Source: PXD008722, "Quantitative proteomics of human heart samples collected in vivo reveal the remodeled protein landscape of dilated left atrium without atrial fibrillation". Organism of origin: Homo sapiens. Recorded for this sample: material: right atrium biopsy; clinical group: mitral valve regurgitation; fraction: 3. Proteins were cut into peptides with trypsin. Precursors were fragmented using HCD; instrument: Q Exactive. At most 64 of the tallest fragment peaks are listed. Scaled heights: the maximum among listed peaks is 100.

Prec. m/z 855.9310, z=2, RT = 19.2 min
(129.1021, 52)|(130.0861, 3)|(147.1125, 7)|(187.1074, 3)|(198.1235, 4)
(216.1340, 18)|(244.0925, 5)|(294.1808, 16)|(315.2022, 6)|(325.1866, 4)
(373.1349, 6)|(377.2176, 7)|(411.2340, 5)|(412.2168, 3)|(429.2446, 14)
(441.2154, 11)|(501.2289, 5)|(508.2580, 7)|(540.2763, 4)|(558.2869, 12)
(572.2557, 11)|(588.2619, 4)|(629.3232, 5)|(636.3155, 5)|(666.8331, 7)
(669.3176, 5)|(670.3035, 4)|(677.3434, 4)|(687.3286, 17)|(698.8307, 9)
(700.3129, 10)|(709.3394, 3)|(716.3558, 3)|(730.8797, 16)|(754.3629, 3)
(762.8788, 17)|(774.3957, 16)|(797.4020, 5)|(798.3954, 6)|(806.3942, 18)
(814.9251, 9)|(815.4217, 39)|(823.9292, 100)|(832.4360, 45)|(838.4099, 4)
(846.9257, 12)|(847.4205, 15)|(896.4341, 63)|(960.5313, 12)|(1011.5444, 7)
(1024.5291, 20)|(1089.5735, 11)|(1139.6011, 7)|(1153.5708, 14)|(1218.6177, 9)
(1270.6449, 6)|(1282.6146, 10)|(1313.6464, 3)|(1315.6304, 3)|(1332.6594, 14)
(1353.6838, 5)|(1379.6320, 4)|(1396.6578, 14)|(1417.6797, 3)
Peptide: VSKNEEKPVQMM[Oxidation]FK (prob. 0.99)
Modifications: oxidation on M12; Precursor mass error: -0.4 ppm; Matched intensity: 95%; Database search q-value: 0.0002; Residues whose order the peaks leave open: P8-V9
Fragment matches: y1-H2O = 129.10, y1-NH3 = 130.09, y1 = 147.11, b2 = 187.11, internal SK-H2O = 198.12, internal SK = 216.13, internal NE = 244.09, y2 = 294.18, b3 = 315.20, internal PVQ = 325.19, internal NEE = 373.13, y3-CH4SO = 377.22, b4-H2O = 411.23, b4-NH3 = 412.22, b4 = 429.24, y3 = 441.22, internal KNEE = 501.23, y4-CH4SO = 508.26, b5-H2O = 540.28, b5 = 558.29, y4 = 572.26, y5-CH4SO = 636.32, y11-CH4SO++ = 666.83, b6-H2O = 669.32, b6-NH3 = 670.30, b6 = 687.33, y11++ = 698.83, y5 = 700.31, b12++ = 709.34, y12-CH4SO++ = 730.88, y12-NH3++ = 754.36, y12++ = 762.88, y13-CH4SO++ = 774.40, b7-NH3 = 798.40, y13++ = 806.39, b7 = 815.42, p-CH4SO++ = 823.93, y7-CH4SO = 832.44, p-H2O++ = 846.93, p-NH3++ = 847.42, y7 = 896.43, y8-CH4SO = 960.53, b9 = 1011.54, y8 = 1024.53, y9-CH4SO = 1089.57, b10 = 1139.60, y9 = 1153.57, y10-CH4SO = 1218.62, b11 = 1270.64, y10 = 1282.61, y11-CH4SO = 1332.66, b12-CH4SO = 1353.68, y11-NH3 = 1379.63, y11 = 1396.66, b12 = 1417.68